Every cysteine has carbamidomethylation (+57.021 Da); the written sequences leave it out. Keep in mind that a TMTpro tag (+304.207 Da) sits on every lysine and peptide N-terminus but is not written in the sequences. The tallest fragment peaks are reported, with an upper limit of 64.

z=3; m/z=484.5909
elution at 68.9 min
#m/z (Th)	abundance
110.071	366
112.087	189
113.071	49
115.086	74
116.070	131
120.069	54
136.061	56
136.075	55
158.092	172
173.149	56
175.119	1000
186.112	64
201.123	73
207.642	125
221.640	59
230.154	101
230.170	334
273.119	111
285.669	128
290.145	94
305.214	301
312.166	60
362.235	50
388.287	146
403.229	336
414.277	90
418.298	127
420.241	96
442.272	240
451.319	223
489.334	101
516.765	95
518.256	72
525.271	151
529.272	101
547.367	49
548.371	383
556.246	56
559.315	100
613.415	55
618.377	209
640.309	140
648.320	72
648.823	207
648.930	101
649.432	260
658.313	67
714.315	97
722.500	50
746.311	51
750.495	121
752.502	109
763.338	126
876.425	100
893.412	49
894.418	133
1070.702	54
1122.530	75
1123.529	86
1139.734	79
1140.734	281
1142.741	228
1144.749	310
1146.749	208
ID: DRLNMDLDR
Est. probability: 0.99
Mods: only the fixed ones
Backbone bonds with an ion: 7 of 8
Species: Homo sapiens
Peak assignments:
| m/z | ion |
|---|---|
| 175.119 | y1 |
| 403.229 | y3 |
| 305.214 | cleaved tag |
| 112.087 | R-NH3 immonium |
| 158.092 | y1-NH3 |
| 525.271 | b6++ |
| 763.338 | y6 |
| 273.119 | y2-NH3 |
| 876.425 | y7 |
| 559.315 | b2-NH3 |
| 420.241 | b1 |
| 516.765 | y8++ |
| 290.145 | y2 |
| 518.256 | y4 |
| 746.311 | y6-NH3 |

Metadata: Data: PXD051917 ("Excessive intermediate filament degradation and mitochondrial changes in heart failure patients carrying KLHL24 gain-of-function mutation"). The sample originates from Homo sapiens. Cardiomyocytes were lysed in SDS, reduced, alkylated, digested with trypsin, labelled with TMTpro, pooled and split into 20 high-pH fractions. FFPE heart tissue was digested label-free. Both were run on nanoLC C18 with Orbitrap Exploris 480 DDA. Cleaved with trypsin. The fragmentation method was HCD, and the measurements were made on Orbitrap Exploris 480.